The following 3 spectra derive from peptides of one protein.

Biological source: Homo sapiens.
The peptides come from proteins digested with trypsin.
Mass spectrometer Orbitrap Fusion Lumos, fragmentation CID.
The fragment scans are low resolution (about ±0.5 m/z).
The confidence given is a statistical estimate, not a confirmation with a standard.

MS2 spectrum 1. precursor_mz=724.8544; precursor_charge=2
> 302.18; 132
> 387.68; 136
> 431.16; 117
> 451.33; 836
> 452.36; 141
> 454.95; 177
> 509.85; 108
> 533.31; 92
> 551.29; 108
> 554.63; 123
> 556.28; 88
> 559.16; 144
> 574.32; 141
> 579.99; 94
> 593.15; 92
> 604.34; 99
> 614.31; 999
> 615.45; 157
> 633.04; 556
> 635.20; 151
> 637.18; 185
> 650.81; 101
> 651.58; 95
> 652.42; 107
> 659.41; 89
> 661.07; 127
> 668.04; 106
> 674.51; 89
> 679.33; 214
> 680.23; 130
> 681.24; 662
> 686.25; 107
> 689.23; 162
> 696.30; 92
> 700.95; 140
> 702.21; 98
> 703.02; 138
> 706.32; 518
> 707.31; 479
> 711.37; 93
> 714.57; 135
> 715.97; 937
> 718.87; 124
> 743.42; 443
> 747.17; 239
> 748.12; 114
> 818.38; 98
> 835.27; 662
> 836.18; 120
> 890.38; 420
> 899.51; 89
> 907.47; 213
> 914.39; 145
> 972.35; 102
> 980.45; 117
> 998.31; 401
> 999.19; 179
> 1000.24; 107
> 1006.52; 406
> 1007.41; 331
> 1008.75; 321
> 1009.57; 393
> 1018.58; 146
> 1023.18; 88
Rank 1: DWEQFEYK[TMTpro]
ID confidence: almost certain
Interpreted peaks:
* 302.18 = b2
* 431.16 = b3
* 451.33 = y1
* 452.36 = y1 isotope
* 509.85 = y5 2+
* 559.16 = b4
* 574.32 = y6 2+
* 614.31 = y2
* 615.45 = y2 isotope
* 689.23 = b5-NH3
* 706.32 = b5
* 715.97 = prec-H2O 2+
* 743.42 = y3
* 835.27 = b6
* 836.18 = b6 isotope
* 890.38 = y4
* 980.45 = b7-H2O
* 998.31 = b7
* 999.19 = b7 isotope
* 1018.58 = y5

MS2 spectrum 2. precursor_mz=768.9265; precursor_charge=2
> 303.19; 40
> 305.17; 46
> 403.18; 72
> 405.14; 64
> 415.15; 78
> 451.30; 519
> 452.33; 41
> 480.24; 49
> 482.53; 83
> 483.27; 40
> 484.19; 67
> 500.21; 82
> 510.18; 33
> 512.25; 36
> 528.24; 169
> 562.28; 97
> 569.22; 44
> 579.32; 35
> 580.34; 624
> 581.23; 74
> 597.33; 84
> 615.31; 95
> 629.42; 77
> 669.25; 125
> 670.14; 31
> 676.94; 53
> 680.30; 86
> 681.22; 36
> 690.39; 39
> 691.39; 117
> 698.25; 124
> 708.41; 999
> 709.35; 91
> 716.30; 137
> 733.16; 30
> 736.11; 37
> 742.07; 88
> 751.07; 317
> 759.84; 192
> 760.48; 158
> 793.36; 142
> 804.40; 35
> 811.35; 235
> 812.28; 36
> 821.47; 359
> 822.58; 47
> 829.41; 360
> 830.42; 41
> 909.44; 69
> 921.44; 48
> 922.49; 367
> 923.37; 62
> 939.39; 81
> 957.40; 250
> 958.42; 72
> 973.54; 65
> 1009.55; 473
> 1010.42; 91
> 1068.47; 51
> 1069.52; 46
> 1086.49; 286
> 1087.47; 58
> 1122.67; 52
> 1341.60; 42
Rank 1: LADDLSTLQEK[TMTpro]
ID confidence: almost certain
Interpreted peaks:
* 415.15 = b4
* 451.30 = y1
* 452.33 = y1 isotope
* 500.21 = a5
* 510.18 = b5-H2O
* 528.24 = b5
* 562.28 = y2-H2O or y7 2+
* 580.34 = y2
* 581.23 = y2 isotope
* 597.33 = b6-H2O
* 615.31 = b6
* 676.94 = y9 2+
* 690.39 = y3-H2O
* 691.39 = y3-NH3
* 698.25 = b7-H2O
* 708.41 = y3
* 709.35 = y3 isotope
* 716.30 = b7
* 759.84 = prec-H2O 2+
* 804.40 = y4-NH3
* 811.35 = b8-H2O
* 812.28 = b8-H2O isotope
* 821.47 = y4
* 822.58 = y4 isotope
* 829.41 = b8
* 830.42 = b8 isotope
* 922.49 = y5
* 923.37 = y5 isotope
* 939.39 = b9-H2O
* 957.40 = b9
* 958.42 = b9 isotope
* 1009.55 = y6
* 1010.42 = y6 isotope
* 1068.47 = b10-H2O
* 1086.49 = b10
* 1087.47 = b10 isotope
* 1122.67 = y7

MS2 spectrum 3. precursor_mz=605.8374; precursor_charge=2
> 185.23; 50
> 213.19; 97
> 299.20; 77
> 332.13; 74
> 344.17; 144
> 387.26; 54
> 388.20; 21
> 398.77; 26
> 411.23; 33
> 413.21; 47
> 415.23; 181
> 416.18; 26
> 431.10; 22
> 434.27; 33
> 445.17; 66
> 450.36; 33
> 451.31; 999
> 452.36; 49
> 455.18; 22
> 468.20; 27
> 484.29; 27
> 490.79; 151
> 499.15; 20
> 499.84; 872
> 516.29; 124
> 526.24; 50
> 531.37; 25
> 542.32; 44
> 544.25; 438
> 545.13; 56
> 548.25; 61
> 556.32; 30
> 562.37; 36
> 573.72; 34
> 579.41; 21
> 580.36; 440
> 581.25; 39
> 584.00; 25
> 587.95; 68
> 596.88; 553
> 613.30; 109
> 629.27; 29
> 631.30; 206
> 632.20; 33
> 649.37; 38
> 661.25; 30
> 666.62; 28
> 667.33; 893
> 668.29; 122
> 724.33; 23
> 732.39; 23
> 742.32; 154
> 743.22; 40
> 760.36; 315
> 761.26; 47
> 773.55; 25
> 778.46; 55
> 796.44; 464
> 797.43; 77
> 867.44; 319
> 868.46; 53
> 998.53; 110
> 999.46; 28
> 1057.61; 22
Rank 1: LVMAESEK[TMTpro]
ID confidence: almost certain
Interpreted peaks:
* 185.23 = a2
* 213.19 = b2
* 344.17 = b3
* 387.26 = a4
* 398.77 = y4 2+
* 415.23 = b4
* 416.18 = b4 isotope
* 451.31 = y1
* 452.36 = y1 isotope
* 490.79 = y6-H2O 2+
* 499.84 = y6 2+
* 516.29 = a5
* 526.24 = b5-H2O
* 544.25 = b5
* 545.13 = b5 isotope
* 562.37 = y2-H2O
* 580.36 = y2
* 581.25 = y2 isotope
* 596.88 = prec-H2O 2+
* 613.30 = b6-H2O
* 631.30 = b6
* 632.20 = b6 isotope
* 649.37 = y3-H2O
* 667.33 = y3
* 668.29 = y3 isotope
* 732.39 = a7
* 742.32 = b7-H2O
* 743.22 = b7-H2O isotope
* 760.36 = b7
* 761.26 = b7 isotope
* 778.46 = y4-H2O
* 796.44 = y4
* 797.43 = y4 isotope
* 867.44 = y5
* 868.46 = y5 isotope
* 998.53 = y6
* 999.46 = y6 isotope

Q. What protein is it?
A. Nuclear mitotic apparatus protein 1 (NUMA1, Q14980).